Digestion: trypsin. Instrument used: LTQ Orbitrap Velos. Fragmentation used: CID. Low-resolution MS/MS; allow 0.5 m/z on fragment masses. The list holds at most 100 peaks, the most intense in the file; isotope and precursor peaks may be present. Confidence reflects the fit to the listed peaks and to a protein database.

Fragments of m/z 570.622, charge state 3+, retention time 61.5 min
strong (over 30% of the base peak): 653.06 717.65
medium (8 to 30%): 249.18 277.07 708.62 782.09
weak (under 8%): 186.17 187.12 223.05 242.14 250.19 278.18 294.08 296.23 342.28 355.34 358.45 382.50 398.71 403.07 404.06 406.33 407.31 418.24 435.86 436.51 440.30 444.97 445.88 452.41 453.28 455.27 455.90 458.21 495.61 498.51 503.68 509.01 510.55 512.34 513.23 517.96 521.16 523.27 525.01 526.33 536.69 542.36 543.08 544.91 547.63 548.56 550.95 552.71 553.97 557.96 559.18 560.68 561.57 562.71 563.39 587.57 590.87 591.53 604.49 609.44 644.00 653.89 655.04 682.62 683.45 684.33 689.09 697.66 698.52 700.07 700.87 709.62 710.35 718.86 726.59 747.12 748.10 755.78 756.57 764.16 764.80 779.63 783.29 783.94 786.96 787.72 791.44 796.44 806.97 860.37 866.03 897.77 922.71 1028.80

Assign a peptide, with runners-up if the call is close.
FEEPLANLLNEQHR
Match confidence: very strong
Competing matches: nothing close

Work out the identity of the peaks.
m/z 249.18: a2
m/z 277.07: b2
m/z 406.33: b3
m/z 407.31: b3 M+1
m/z 604.49: y10++
m/z 653.06: y11++
m/z 683.45: y5
m/z 684.33: y5 M+1
m/z 708.62: y12-H2O++
m/z 717.65: y12++
m/z 782.09: y13++

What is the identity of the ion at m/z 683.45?
m/z 683.45: y5, the last 5 residues (NEQHR), charge 1+.